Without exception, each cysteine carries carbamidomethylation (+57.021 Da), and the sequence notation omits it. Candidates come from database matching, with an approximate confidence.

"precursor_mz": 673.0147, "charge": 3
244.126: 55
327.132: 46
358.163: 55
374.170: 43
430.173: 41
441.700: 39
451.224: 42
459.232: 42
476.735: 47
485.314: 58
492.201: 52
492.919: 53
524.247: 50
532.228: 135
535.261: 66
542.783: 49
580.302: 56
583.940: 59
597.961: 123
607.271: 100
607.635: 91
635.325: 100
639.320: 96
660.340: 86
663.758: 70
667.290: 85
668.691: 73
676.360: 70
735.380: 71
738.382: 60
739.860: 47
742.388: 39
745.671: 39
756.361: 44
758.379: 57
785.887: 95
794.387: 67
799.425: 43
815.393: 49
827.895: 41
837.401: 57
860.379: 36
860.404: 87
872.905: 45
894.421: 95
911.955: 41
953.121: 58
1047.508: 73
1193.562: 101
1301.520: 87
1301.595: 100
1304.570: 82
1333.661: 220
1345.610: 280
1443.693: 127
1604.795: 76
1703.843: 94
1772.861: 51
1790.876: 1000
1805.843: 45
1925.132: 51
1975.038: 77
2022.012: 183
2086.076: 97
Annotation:
1047.508 y8
738.382 y12 2+
1604.795 y13 +E
1703.843 y14 +V
1790.876 y15 +S
635.325 y16 3+ +I
758.379 b7
815.393 y6-H2O
794.387 y13-NH3 2+
1772.861 y15-H2O
Putative peptide: LISVETDIVVDHYKEEK
Estimated confidence: 0.90
Modified residues: none; Elemental formula: C90H145N21O31; Explained intensity: 29%; Bond coverage: 7 of 16; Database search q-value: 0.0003; Protein's organism: Homo sapiens; Observed mass: 2016.022 Da

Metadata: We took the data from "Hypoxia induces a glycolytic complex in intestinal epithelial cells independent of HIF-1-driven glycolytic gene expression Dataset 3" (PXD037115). Source organism: Homo sapiens. Recorded for this sample: strain: Caco-2; material: cells. Proteolytic enzyme: trypsin. Run on Q Exactive. Where isotope peaks gave a fragment's charge, it was converted to its singly charged m/z.